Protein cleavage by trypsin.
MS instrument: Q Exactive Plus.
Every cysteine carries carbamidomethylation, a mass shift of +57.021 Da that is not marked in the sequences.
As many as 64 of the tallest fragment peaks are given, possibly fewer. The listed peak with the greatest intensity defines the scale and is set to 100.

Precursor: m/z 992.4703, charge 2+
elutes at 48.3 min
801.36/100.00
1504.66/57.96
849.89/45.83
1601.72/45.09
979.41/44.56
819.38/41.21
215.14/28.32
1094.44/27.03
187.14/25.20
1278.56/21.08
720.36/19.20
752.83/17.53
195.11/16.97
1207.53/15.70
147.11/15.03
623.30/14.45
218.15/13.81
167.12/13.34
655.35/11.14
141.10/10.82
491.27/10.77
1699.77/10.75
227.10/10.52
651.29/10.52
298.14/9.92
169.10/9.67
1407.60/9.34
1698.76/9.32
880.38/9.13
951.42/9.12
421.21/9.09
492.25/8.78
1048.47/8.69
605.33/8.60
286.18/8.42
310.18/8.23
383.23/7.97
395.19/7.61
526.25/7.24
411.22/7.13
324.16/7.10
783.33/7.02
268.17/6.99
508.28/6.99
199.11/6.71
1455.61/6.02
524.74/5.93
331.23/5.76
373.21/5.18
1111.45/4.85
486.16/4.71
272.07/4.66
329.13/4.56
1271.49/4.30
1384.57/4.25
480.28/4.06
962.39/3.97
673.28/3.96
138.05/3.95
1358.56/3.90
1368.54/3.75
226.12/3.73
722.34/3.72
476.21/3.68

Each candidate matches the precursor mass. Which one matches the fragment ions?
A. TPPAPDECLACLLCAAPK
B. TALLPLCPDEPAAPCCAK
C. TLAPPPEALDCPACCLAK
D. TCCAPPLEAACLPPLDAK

Option C.

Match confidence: secure, 99%
Fragment matches: {"int(AP-CO)": 141.10, "y1": 147.11, "int(PP-CO)": 167.12, "int(AP)": 169.10, "a2": 187.14, "int(PP)": 195.11, "int(PE-CO)": 199.11, "b2": 215.14, "y2": 218.15, "int(PE)": 227.10, "b3-H2O": 268.17, "b3": 286.18, "int(PEA)": 298.14, "int(PPE)": 324.16, "int(CPA)": 329.13, "y3": 331.23, "b4": 383.23, "int(PPEA)": 395.19, "int(PEAL)": 411.22, "int(PPPE)": 421.21, "b5": 480.28, "y4": 491.27, "int(PPPEA)": 492.25, "int(PPEAL)": 508.28, "int(PEALD)": 526.25, "int(PPPEAL)": 605.33, "int(PPEALD)": 623.30, "y5": 651.29, "int(PACCLA)": 673.28, "y6": 722.34, "y13²⁺": 752.83, "y14²⁺": 801.36, "y7": 819.38, "y15²⁺": 849.89, "y8-NH3": 962.39, "y8": 979.41, "y9": 1094.44, "y10": 1207.53, "y11": 1278.56, "y12": 1407.60, "y13": 1504.66, "y14": 1601.72, "y15": 1698.76, "y15 iso1": 1699.77}